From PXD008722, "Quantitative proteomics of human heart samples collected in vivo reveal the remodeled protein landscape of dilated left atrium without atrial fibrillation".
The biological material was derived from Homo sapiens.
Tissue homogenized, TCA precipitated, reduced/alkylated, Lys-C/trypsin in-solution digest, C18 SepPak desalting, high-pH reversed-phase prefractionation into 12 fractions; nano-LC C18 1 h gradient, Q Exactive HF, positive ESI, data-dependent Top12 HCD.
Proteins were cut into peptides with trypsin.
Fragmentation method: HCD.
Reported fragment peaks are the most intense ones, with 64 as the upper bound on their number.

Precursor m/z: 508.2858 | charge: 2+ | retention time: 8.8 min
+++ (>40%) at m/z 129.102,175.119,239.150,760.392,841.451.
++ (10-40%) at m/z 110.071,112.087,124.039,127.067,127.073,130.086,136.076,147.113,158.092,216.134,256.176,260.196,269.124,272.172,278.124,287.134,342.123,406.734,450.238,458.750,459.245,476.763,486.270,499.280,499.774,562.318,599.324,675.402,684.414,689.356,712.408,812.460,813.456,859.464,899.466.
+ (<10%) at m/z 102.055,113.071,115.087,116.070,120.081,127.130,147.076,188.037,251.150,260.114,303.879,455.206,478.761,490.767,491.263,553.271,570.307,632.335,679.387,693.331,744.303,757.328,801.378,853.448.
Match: VRAGGTGLER
Confidence: confident
Modifications: none | Theoretical neutral mass: 1014.5570 Da | Mass error: +0.0 ppm | Explained intensity: 50% | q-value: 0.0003 | Protein's organism: Homo sapiens | Precursor neutral mass: 1014.557 Da | Order taken from the database: G5-G7
Peak assignments: 760.392 y8, 175.119 y1, 841.451 b9, 239.150 b2-NH3, 712.408 b8, 813.456 a9, 599.324 b7, 689.356 y7, 899.466 y9-NH3, 499.774 p-NH3++, 684.414 a8, 450.238 y9-NH3++, 499.280 p-H2O++, 256.176 b2, 158.092 y1-NH3, 458.750 y9++, 287.134 y2-NH3, 112.087 R-NH3 immonium, 102.055 E immonium, 632.335 y6